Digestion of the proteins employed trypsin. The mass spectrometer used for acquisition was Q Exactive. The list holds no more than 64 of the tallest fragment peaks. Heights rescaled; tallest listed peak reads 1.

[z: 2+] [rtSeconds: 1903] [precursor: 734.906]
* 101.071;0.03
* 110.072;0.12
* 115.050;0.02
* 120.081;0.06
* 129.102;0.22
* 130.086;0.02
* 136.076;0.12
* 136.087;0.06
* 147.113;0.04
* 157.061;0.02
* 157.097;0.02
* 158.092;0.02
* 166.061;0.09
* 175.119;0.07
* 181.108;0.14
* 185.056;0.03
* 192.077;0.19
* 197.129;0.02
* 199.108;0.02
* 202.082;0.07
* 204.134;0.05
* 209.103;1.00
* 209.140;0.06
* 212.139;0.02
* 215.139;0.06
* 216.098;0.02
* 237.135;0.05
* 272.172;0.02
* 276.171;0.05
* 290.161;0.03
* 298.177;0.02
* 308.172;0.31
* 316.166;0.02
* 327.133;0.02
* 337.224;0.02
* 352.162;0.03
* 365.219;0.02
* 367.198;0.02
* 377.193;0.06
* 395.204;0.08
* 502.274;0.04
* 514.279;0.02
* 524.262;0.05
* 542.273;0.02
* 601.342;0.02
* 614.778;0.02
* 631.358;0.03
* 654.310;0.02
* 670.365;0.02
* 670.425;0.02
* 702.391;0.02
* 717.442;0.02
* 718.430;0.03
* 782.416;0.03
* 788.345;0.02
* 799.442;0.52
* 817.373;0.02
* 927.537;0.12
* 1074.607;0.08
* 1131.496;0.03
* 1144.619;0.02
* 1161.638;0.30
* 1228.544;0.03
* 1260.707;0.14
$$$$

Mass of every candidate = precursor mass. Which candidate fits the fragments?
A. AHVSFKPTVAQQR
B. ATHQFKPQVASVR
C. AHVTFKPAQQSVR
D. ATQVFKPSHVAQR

AHVSFKPTVAQQR (A). The b and y ions that match come to 14 for A, 1 for B, 5 for C and 1 for D.

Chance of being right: 0.99
Explained peaks:
175.119	y1+
502.274	y4+
601.342	y5+
702.391	y6+
799.442	y7+
927.537	y8+
1074.607	y9+
1161.638	y10+
1260.707	y11+
209.103	b2+
308.172	b3+
395.204	b4+
542.273	b5+
670.365	b6+
158.092	y1-NH3+
782.416	y7-NH3+
1144.619	y10-NH3+
290.161	b3-H2O+
377.193	b4-H2O+
524.262	b5-H2O+
181.108	a2+
514.279	a5+
199.108	int(PT)
209.140	int(HV-CO)
237.135	int(HV)
276.171	int(FK)
298.177	int(PTV)
101.071	imm Q
110.072	imm H
120.081	imm F